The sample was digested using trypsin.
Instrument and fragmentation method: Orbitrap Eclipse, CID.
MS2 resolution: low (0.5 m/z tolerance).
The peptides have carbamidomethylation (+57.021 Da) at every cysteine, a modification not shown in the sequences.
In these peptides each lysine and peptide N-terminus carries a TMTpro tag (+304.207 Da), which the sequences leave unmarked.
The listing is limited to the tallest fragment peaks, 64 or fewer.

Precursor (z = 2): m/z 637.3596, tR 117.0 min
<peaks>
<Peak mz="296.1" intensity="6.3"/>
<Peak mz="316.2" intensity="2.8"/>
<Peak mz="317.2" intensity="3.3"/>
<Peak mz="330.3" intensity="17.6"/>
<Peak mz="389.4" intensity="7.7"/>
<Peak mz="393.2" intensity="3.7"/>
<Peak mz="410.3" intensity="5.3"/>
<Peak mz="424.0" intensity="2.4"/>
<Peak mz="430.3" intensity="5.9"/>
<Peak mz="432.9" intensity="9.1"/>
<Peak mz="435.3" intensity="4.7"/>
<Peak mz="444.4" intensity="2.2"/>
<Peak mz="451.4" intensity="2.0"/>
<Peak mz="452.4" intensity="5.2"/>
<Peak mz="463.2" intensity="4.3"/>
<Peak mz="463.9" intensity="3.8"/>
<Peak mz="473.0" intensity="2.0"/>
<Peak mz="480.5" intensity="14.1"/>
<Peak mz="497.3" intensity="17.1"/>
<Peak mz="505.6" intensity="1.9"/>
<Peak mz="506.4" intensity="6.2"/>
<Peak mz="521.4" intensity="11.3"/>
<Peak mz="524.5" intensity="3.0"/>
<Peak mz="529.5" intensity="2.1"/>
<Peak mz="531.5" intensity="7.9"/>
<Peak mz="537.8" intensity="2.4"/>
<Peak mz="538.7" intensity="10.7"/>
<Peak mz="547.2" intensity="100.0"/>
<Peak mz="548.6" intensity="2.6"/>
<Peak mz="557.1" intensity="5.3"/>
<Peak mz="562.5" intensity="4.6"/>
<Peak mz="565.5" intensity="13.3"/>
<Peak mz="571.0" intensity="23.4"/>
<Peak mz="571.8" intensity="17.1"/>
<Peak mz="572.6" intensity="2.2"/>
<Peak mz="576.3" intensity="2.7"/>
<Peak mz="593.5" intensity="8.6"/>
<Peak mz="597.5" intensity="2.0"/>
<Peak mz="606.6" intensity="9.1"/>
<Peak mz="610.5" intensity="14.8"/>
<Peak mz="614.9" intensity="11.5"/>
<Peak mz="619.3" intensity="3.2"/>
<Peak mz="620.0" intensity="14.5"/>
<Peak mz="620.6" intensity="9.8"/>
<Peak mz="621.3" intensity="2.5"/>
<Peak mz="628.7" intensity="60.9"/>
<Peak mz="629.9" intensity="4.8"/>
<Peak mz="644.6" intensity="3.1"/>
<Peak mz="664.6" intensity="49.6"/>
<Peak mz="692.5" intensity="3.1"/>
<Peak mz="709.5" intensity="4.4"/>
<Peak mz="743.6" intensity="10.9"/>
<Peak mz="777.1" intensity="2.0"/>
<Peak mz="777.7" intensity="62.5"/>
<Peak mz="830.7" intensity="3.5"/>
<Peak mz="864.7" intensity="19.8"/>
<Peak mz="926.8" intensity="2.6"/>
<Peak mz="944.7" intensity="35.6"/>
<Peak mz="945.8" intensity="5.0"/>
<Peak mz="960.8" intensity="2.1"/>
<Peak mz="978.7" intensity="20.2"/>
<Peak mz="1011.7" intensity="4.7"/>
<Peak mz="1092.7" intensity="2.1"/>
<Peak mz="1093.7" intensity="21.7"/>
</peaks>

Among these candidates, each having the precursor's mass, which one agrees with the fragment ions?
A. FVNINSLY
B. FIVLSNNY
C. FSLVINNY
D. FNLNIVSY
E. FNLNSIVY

FIVLSNNY, labeled B. In terms of matched b and y ions, the counts are 2 for A, 12 for B, 6 for C, 2 for D and 2 for E.

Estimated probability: 0.99
Peak labels: 296.1 [y2], 393.2 [y3-NH3], 410.3 [y3], 452.4 [b1], 497.3 [y4], 565.5 [b2], 593.5 [y5-NH3], 610.5 [y5], 628.7 [p-H2O^2], 664.6 [b3], 692.5 [y6-NH3], 709.5 [y6], 777.7 [b4], 864.7 [b5], 960.8 [b6-H2O], 978.7 [b6], 1092.7 [b7]